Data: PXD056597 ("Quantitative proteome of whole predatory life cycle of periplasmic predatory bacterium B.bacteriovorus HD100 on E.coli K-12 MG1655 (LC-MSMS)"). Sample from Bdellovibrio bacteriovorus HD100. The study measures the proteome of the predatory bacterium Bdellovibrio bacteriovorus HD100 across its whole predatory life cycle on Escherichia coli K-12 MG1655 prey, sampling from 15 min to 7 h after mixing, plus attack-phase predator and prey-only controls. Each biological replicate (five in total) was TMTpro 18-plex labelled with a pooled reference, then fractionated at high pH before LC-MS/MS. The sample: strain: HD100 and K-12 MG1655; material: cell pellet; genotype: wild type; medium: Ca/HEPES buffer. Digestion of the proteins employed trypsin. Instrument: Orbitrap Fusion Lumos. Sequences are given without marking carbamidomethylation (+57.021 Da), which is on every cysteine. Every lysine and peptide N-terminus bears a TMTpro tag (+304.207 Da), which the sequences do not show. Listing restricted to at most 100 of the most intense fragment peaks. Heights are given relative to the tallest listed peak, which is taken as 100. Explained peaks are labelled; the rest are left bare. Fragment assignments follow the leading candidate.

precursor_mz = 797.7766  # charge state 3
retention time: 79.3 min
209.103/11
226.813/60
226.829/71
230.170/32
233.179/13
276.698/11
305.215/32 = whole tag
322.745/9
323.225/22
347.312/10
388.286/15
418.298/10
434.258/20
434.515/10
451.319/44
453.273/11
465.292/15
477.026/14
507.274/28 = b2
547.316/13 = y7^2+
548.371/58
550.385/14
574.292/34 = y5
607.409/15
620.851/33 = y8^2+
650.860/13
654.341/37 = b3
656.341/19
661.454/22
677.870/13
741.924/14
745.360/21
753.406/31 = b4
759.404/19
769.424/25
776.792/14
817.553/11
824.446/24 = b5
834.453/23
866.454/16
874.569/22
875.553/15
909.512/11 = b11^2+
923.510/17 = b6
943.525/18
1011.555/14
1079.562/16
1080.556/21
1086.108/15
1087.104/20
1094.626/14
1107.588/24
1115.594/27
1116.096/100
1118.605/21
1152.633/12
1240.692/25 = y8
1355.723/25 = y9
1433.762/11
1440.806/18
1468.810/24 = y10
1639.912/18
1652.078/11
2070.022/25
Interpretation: SDFVAVIDFSKPSSQR (almost certain, 99%)
Mods: only the fixed ones
Formula: C95[13C]14H173N23[15N]4O32
Calculated monoisotopic mass: 2390.3091 Da
Precursor error: -0.5 ppm
Intensity explained: 23%
Bond coverage: 9 of 15
Organism: Bdellovibrio bacteriovorus
Neutral mass: 2390.308 Da
Order not fixed by the main ion series: S1-D2, S10-K11, P12-R16